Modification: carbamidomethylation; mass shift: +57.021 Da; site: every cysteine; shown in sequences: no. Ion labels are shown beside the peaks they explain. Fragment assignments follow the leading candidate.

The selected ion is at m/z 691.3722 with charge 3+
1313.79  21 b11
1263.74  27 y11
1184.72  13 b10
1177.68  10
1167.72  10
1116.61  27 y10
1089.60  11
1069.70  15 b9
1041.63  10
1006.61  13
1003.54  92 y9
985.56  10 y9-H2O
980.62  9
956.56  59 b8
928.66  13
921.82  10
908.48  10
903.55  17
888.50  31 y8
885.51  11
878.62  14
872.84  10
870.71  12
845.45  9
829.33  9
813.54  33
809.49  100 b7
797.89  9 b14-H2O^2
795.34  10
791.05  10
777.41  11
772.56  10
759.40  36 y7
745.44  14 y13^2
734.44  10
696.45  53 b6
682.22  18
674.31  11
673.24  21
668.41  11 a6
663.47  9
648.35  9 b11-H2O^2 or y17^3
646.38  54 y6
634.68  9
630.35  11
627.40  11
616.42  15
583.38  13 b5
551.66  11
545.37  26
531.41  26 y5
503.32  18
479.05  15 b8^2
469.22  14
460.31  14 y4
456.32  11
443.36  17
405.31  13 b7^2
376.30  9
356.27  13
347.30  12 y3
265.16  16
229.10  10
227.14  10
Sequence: ERQ(deam)PAIIFIDEIDAIATR
Certainty: 80%
Not ruled out: ER(cit)QPAIIFIDEIDAIATR (15%)
Positional isomers that this scan does not fully resolve.

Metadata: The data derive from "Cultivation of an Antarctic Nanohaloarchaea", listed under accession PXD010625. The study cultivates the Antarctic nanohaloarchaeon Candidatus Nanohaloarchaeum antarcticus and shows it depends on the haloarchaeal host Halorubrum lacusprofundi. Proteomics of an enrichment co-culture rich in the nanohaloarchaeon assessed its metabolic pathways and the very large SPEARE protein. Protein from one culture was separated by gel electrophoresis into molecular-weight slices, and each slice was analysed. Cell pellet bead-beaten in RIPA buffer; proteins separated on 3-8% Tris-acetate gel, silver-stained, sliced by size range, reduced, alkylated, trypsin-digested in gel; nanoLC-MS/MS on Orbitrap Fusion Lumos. Sample conditions: run type: fraction series; organism: Candidatus Nanohaloarchaeum antarcticus with Halorubrum lacusprofundi (enrichment co-culture); material: cells (whole cell protein extract); extract: SDS-PAGE gel slice, in-gel trypsin digest; fraction: gel slice 52-95 kDa. The sample was digested using trypsin. The instrument used was Orbitrap Fusion Lumos. The fragment scans are low resolution (about ±0.5 m/z).